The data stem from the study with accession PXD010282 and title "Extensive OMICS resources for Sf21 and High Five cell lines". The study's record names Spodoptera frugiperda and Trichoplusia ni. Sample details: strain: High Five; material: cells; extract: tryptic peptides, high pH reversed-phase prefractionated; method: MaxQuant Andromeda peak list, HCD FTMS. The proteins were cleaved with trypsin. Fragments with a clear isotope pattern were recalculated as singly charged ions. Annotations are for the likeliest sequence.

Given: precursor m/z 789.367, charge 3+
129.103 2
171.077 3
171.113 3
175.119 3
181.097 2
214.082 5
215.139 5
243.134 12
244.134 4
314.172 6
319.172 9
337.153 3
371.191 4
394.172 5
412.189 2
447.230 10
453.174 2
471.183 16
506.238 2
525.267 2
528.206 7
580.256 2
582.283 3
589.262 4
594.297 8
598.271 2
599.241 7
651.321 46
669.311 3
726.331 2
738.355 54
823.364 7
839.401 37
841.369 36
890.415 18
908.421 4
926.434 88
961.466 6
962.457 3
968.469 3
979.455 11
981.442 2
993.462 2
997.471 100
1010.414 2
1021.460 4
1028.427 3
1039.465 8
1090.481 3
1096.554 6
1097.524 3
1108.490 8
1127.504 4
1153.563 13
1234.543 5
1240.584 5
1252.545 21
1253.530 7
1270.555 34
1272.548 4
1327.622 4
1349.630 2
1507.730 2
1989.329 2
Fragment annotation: 175.12 -> y1, 319.17 -> y3, 447.23 -> y4, 594.30 -> y5, 651.32 -> y6, 738.36 -> y7, 839.40 -> y8, 926.43 -> y9, 997.47 -> y10, 1153.56 -> y12, 1240.58 -> y13, 1327.62 -> y14, 243.13 -> b2, 314.17 -> b3, 371.19 -> b4, 525.27 -> b6, 582.28 -> b7, 841.37 -> b10, 1039.47 -> b12, 1270.56 -> b15, 908.42 -> y9-H2O, 979.46 -> y10-H2O, 1507.73 -> y16-H2O, 823.36 -> b10-H2O, 1021.46 -> b12-H2O, 1108.49 -> b13-H2O, 1252.55 -> b15-H2O, 215.14 -> a2, 171.11 -> int(VA), 471.18 -> int(PGGSGD)
Sequences that fit:
1) LEAGPGGSGDPTSSGVASTSGFQSGR (0.99)
Modified residues: none
Molecular formula: C96H152N30O40
Theoretical neutral mass: 2365.0782 Da
Explained intensity: 82%
Protein: Transcription initiation factor TFIID subunit 4 isoform X1 (LOC113504292, A0A7E5WNR5)
Protein's organism: Trichoplusia ni
Order taken from the database: L1-E2, P5-G6, S8-D10, P11-T12, S24-G25